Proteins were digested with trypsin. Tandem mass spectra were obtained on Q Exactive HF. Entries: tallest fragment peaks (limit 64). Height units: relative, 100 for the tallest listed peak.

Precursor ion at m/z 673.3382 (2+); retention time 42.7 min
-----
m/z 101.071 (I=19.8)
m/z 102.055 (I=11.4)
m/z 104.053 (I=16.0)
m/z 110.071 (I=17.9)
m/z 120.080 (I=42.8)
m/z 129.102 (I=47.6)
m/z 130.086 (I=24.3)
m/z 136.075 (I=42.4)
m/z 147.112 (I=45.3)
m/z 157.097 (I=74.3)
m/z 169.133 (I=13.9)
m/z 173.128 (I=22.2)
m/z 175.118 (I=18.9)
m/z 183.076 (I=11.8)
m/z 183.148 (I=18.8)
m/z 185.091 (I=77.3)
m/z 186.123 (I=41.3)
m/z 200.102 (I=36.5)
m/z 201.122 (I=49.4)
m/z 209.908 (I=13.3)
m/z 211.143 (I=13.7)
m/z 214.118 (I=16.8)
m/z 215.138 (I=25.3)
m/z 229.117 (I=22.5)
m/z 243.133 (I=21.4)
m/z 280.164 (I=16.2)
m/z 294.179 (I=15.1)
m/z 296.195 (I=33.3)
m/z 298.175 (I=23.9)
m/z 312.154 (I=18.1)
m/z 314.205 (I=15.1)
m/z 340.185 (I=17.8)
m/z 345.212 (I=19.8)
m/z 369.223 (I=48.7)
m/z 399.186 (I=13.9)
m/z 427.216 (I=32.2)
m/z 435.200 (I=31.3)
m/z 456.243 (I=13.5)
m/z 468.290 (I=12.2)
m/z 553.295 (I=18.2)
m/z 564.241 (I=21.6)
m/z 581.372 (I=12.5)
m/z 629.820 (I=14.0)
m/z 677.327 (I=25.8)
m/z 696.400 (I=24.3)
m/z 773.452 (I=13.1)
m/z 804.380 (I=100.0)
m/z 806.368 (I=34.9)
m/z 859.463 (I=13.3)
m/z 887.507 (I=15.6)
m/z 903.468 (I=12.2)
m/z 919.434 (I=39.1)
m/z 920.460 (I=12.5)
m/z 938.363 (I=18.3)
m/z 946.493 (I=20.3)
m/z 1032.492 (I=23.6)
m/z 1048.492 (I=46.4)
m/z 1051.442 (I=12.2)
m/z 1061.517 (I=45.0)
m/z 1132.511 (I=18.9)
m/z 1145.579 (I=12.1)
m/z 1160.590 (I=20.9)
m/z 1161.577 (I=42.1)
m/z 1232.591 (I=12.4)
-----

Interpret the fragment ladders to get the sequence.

Since the precursor at m/z 673.3382 has charge 2+, its neutral mass is 1344.662 Da.

With water plus a proton (19.018) as the starting point, the y ladder from the C-terminus reads:
y1 147.112: +128.094 = K
y3 435.200: +288.088 = a gap consistent with C(+57.02) + Q
y4 564.241: +129.041 = E
y5 677.327: +113.086 = L/I
y6 806.368: +129.041 = E
y8 1048.492: +242.124 = a gap consistent with E + L/I, or K + N
y9 1161.577: +113.085 = L/I
Between the last y ion and the whole peptide (MH+): 184.09 = a gap consistent with P + S

From a start of one proton (1.007), the b ions read from the N-terminal end:
b2 185.091: +184.084 = a gap consistent with P + S
b3 298.175: +113.084 = L/I
b4 427.216: +129.041 = E

b 427.216 plus y 806.368 differs from the neutral mass plus two protons by 113.09 = L/I

Sequence with mass gaps: [gap 184.084]LELELE[gap 288.088]K. Leu and Ile weigh the same, so both are written L.

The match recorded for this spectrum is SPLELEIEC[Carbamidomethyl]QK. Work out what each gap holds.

184.084 Da is SP, whose residues add up to 184.085.
288.088 Da is C[Carbamidomethyl]Q, whose residues add up to 288.089.
The peptide's calculated mass is 1344.660 Da.

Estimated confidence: very high
Fragment matches: immonium Q 101.071, immonium E 102.055, y1-H2O 129.102, y1-NH3 130.086, y1 147.112, a2 157.097, b2 185.091, b3-H2O 280.164, b3 298.175, int PLE 340.185, b4 427.216, y3 435.200, y4 564.241, y10 2+ 629.820, y5 677.327, y6 806.368, y8 1048.492, y9 1161.577